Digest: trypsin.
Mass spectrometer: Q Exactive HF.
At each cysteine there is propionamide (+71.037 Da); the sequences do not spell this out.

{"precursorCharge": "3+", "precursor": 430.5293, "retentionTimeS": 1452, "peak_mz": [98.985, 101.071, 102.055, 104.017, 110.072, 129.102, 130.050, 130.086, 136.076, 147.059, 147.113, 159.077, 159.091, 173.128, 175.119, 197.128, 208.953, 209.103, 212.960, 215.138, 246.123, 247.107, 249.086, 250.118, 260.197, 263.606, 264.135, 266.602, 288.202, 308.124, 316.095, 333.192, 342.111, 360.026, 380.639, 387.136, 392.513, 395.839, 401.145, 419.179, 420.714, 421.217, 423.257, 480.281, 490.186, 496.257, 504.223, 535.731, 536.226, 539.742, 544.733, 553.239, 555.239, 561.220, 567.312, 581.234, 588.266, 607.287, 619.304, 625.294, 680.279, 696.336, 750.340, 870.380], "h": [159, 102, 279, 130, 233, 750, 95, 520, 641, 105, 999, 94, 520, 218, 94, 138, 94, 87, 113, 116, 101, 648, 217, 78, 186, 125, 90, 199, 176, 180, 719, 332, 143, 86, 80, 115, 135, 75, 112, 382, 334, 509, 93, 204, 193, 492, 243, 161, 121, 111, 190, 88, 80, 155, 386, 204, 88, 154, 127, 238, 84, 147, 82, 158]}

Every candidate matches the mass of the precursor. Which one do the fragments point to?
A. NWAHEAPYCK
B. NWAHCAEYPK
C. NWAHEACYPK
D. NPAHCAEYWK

D, sequence NPAHCAEYWK.

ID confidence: 99%
Fragment ions:
m/z 102.06: immonium E
m/z 110.07: immonium H
m/z 129.10: y(1)-H2O
m/z 130.09: y(1)-NH3
m/z 136.08: immonium Y
m/z 147.11: y(1)
m/z 159.09: immonium W
m/z 333.19: y(2)
m/z 392.51: y(9)^3
m/z 496.26: y(3)
m/z 504.22: y(7)^2
m/z 539.74: y(8)^2
m/z 588.27: y(9)^2
m/z 607.29: y(4)-H2O
m/z 625.29: y(4)
m/z 680.28: int(PAHCAE)
m/z 696.34: y(5)
m/z 870.38: y(6)